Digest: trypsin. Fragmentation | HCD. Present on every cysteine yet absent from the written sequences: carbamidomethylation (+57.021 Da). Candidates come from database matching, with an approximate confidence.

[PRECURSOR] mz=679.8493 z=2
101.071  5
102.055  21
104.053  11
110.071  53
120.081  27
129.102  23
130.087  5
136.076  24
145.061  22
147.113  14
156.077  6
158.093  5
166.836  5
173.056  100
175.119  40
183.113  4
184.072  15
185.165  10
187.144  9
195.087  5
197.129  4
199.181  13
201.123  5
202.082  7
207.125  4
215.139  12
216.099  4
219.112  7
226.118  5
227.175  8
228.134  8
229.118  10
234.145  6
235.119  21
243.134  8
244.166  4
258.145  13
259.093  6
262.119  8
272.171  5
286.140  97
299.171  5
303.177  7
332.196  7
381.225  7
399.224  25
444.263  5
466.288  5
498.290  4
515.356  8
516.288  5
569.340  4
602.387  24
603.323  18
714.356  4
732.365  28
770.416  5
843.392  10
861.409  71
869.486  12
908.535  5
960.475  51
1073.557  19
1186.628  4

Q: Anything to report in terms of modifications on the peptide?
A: Modified: yes (carbamylation on the N-terminus).

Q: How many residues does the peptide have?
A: Number of residues: 11.

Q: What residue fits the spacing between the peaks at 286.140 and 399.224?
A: The peaks are 113.084 apart, matching leucine or isoleucine (L/I) with residue mass 113.084.

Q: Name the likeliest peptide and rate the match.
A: (+43.01)-EILVEESNVQR - 99%

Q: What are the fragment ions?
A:
  101.071 imm(Q)
  102.055 imm(E)
  145.061 a1
  158.093 y1-NH3
  173.056 b1
  175.119 y1
  184.072 SN-H2O internal
  199.181 IL-CO internal
  201.123 VE-CO internal
  202.082 SN internal
  227.175 IL internal
  228.134 VQ internal
  229.118 VE internal
  258.145 a2
  259.093 EE internal
  286.140 b2
  303.177 y2
  399.224 b3
  498.290 b4
  516.288 y4
  603.323 y5
  714.356 y6-H2O
  732.365 y6
  843.392 y7-H2O
  861.409 y7
  960.475 y8
  1073.557 y9
  1186.628 y10

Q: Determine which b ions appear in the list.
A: b1, b2, b3 and b4.

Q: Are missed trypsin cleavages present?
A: No site was missed.

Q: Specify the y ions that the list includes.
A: y1, y2, y4, y5, y6, y7, y8, y9 and y10.